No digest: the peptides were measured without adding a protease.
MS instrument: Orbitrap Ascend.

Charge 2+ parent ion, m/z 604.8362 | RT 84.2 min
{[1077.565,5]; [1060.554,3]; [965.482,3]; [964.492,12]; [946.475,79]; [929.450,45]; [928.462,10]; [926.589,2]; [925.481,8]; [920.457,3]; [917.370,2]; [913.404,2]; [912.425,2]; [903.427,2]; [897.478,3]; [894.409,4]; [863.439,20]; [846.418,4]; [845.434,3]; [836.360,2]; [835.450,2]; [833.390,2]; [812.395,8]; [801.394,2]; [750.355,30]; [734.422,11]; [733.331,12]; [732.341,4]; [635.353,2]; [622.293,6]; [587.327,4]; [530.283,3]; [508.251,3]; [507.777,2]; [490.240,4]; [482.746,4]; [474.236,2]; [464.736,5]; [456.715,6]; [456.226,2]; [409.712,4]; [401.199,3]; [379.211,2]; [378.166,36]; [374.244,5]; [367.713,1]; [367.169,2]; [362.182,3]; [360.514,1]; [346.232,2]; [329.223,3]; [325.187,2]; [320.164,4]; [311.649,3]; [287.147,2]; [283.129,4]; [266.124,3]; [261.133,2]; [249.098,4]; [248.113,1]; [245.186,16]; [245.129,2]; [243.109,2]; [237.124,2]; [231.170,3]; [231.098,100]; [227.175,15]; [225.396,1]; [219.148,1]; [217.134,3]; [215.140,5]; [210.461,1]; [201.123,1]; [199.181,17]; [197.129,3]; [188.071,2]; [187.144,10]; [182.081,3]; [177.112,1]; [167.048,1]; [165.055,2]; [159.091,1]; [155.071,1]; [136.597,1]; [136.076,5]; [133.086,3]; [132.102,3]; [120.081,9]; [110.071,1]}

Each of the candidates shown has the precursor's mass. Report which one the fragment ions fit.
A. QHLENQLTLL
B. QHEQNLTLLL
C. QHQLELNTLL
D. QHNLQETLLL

Answer: A

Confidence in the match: confident
Assigned peaks: imm. H (110.071), y1+ (132.102), y2-H2O+ (227.175), y2+ (245.186), b2-H2O+ (248.113), b2-NH3+ (249.098), b2+ (266.124), b5++ (311.649), y3+ (346.232), b3-NH3+ (362.182), b6-NH3++ (367.169), b3+ (379.211), b8-NH3++ (474.236), b8++ (482.746), b4-H2O+ (490.240), b4+ (508.251), b9-H2O++ (530.283), b5+ (622.293), b6-H2O+ (732.341), b6-NH3+ (733.331), b6+ (750.355), b7-H2O+ (845.434), b7-NH3+ (846.418), b7+ (863.439), b8-H2O+ (946.475), b8+ (964.492), b9-NH3+ (1060.554), b9+ (1077.565)